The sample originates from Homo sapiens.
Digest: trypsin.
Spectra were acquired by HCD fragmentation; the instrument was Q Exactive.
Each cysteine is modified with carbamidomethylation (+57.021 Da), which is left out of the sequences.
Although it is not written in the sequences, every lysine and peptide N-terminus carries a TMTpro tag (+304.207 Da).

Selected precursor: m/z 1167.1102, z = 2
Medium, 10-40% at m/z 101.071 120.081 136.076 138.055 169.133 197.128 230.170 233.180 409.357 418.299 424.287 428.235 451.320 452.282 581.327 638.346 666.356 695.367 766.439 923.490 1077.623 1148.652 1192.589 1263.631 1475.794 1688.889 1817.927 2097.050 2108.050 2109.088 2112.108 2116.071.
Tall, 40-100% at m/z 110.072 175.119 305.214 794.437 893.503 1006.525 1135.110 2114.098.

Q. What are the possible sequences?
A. FEGGVVIAADM(ox)LGSYGSLAR
ID confidence: almost certain, 99%

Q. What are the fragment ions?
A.
120.081	imm. F
136.076	imm. Y
175.119	y1
305.214	cleaved tag
424.287	a1
452.282	b1
581.327	b2
638.346	b3
666.356	y6
695.367	b4
766.439	a5
794.437	b5
893.503	b6
923.490	y9
1006.525	y10-64
1077.623	b8
1135.110	precursor-64^2
1148.652	b9
1192.589	y12-64
1263.631	y13-64
1688.889	y18-64
1817.927	y19-64

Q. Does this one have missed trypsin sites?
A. Missed cleavages: none.

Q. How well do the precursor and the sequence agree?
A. m/z (calc) = 1167.1102; error = 0.0 ppm.

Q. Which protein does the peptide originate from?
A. Proteasome subunit beta type-4 (PSMB4, P28070), residues 61 to 80.